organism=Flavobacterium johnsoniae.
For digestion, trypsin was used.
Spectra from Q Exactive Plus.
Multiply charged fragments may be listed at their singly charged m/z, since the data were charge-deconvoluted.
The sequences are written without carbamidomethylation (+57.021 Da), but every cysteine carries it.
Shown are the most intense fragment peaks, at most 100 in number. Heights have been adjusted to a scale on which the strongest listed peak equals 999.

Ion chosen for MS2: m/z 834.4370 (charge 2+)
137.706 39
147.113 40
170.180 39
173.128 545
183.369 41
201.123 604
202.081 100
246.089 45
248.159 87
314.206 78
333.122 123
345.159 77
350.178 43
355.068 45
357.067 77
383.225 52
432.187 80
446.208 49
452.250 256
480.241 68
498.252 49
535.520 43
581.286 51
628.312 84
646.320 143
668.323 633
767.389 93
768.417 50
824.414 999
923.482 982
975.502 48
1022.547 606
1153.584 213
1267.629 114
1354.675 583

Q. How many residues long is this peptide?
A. It has 16 residues.

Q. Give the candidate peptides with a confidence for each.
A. SLISNMVVGVSEGFTK
ID confidence: 99%

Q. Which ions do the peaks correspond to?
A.
147.113: y1
173.128: a2
201.123: b2
202.081: SN internal
246.089: NM internal
248.159: y2
314.206: b3
333.122: SNM internal
345.159: NMV internal
383.225: b4-H2O
432.187: SNMV internal
446.208: ISNM internal
452.250: y4
498.252: b5-NH3
581.286: y5
628.312: b6-H2O
646.320: b6
668.323: y6
767.389: y7
824.414: y8
923.482: y9
1022.547: y10
1153.584: y11
1267.629: y12

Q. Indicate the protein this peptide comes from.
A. Large ribosomal subunit protein uL6 (rplF, A5FN06), residues 69 to 84.